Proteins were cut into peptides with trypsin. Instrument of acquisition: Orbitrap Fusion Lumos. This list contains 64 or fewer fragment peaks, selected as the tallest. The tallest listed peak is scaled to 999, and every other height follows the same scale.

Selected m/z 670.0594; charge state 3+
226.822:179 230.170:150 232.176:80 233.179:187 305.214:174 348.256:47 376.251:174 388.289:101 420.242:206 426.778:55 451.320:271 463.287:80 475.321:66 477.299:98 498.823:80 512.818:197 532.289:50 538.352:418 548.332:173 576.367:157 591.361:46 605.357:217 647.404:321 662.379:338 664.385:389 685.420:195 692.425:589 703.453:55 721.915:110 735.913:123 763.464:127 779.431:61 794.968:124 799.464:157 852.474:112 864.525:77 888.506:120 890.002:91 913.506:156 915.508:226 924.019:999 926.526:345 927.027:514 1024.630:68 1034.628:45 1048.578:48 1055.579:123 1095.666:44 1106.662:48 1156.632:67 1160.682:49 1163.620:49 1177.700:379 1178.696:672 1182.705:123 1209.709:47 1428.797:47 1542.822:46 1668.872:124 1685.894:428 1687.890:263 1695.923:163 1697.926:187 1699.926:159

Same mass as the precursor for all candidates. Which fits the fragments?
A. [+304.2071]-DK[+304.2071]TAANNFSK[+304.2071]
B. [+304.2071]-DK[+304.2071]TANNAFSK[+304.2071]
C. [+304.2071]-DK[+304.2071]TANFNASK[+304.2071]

Choice A, [+304.2071]-DK[+304.2071]TAANNFSK[+304.2071]. Matched ions (b and y): 20 for A, 14 for B and 12 for C.

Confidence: very high
Interpreted peaks: whole tag 305.214, b(1) 420.242, b(2)++ 426.778, y(1) 451.320, b(3)++ 477.299, b(4)++ 512.818, y(2) 538.352, b(5)++ 548.332, b(6)++ 605.357, b(7)++ 662.379, precursor-NH3+++ 664.385, y(3) 685.420, b(8)++ 735.913, b(9)++ 779.431, y(9)++ 794.968, y(4) 799.464, y(5) 913.506, b(4) 1024.630, y(7) 1055.579, b(5) 1095.666, y(8) 1156.632, b(6) 1209.709
Likely interfering peptide: [+304.2071]-ASLAPGSK[+304.2071] [z=2] - b(2) 463.287, b(3) 576.367, b(4) 647.404, y(4) 692.425, y(5) 763.464, b(7) 888.506